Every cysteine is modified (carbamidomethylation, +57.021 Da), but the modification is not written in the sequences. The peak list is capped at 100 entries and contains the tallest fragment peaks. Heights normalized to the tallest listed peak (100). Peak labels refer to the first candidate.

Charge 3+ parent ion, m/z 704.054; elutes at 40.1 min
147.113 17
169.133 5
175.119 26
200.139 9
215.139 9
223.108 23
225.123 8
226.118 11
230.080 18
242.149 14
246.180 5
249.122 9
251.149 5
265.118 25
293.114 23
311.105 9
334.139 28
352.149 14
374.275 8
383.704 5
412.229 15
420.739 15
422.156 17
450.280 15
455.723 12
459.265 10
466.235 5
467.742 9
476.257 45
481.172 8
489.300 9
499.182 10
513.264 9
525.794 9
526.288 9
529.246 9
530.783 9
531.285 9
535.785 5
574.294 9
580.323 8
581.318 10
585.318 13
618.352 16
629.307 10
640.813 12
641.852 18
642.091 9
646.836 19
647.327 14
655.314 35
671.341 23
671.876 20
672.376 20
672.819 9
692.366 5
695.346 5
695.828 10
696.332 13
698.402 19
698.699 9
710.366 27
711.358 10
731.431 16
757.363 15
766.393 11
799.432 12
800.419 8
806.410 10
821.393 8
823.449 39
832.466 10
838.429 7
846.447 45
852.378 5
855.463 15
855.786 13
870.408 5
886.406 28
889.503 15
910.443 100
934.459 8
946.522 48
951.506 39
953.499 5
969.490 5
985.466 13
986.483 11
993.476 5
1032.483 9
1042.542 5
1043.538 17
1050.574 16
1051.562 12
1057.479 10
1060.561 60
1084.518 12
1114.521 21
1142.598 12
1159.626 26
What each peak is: 147.113: y1 +K | 246.180: y2 +V | 374.275: y3 +K | 489.300: y4 +D | 618.352: y5 +E | 731.431: y6 +I | 832.466: y7 +T | 889.503: y8 +G | 946.522: y9 +G | 1060.561: y10 +N | 530.783: y10^2 | 1159.626: y11 +V | 580.323: y11^2 | 200.139: b2 +KA | 450.280: b4 +HI | 581.318: b5 +M | 710.366: b6 +E | 823.449: b7 +I | 412.229: b7^2 | 951.506: b8 +Q | 476.257: b8^2 | 1050.574: b9 +V | 525.794: b9^2 | 1042.542: y10-18 | 1043.538: y10-17 | 1142.598: y11-17 | 692.366: b6-18 | 806.410: b7-17 | 467.742: b8-17^2 | 574.294: b10-17^2 | 531.285: y10^2 M+1
Putative peptide: KAHIMEIQVNGGTIEDKVK
Match confidence: probable, 90%
Calculated monoisotopic mass: 2109.1252 Da | Intensity explained: 36% | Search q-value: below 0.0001 | Taxon: Nasonia vitripennis | Neutral mass: 2109.140 Da | Stretches of unproven order: K1-A2, H3-I4

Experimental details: The specimen is from Nasonia vitripennis. Cleavage enzyme: trypsin. Instrument for these spectra: Q Exactive HF.